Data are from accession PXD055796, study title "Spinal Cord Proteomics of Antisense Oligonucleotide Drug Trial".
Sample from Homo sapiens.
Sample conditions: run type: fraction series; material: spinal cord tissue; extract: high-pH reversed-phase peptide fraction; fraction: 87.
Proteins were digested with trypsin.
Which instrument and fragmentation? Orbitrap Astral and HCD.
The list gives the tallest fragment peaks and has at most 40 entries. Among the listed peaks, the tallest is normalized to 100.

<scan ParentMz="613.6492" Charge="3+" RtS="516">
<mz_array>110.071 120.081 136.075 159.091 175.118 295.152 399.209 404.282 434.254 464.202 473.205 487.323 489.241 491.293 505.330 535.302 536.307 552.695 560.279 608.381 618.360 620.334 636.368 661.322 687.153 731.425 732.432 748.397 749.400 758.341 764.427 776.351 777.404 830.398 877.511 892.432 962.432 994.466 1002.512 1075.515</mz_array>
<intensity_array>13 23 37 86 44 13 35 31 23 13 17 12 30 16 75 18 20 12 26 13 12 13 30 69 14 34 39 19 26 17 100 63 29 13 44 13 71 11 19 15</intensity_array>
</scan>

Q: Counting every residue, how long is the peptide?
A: The peptide is 13 residues long.

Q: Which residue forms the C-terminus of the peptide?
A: Arginine (R).

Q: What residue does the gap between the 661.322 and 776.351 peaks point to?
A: Gap: 115.029 | Match: aspartate (D) | Residue mass: 115.027

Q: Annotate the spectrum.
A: 175.118 y1 +R, 489.241 y4 +GQE, 560.279 y5 +A, 661.322 y6 +T, 776.351 y7 +D, 962.432 y8 +W, 1075.515 y9 +I, 404.282 b1 +[TMTpro]-V, 505.330 b2 +T, 636.368 b3 +M, 764.427 b4 +Q, 877.511 b5 +I, 758.341 y7-H2O, 473.205 y8-NH3++, 487.323 b2-H2O, 618.360 b3-H2O, 608.381 a3, 159.091 Imm-W

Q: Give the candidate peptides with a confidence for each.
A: [TMTpro]-VTMQIWDTAGQER
Probability correct: 0.99